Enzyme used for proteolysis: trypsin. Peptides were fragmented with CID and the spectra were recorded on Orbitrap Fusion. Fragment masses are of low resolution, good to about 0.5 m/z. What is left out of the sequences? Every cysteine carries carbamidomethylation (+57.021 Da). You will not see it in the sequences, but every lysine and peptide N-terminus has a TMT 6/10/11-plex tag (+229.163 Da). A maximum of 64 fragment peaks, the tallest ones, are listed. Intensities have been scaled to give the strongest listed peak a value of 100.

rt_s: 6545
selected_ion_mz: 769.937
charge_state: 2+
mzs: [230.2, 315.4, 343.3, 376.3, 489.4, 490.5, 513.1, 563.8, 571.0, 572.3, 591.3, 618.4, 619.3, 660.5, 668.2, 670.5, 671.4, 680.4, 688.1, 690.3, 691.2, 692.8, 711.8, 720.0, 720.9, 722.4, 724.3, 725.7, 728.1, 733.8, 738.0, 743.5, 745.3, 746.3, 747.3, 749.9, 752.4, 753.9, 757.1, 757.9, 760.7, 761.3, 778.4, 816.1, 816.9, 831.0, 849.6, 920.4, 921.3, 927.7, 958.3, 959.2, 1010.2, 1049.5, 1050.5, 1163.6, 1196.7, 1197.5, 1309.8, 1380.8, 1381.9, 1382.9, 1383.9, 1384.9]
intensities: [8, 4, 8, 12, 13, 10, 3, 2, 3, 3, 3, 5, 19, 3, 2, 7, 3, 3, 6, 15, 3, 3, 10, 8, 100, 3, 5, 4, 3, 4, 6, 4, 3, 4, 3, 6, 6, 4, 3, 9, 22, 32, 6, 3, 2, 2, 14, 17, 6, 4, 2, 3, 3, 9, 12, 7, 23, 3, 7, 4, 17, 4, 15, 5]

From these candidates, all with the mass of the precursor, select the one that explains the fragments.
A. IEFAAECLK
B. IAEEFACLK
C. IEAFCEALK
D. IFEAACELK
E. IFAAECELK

Result: D, IFEAACELK. Ion types: b and y; matched: 12 for A, 7 for B, 8 for C, 15 for D and 12 for E.

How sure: high, 99%
Matched peaks:
* 315.4 = a1+
* 343.3 = b1+
* 376.3 = y1+
* 489.4 = y2+
* 591.3 = a3+
* 618.4 = y3+
* 619.3 = b3+
* 690.3 = b4+
* 691.2 = b4+ isotope
* 743.5 = b5-H2O+
* 761.3 = prec-H2O++
* 778.4 = y4+
* 849.6 = y5+
* 920.4 = y6+
* 1049.5 = y7+
* 1050.5 = b7+
* 1163.6 = b8+
* 1196.7 = y8+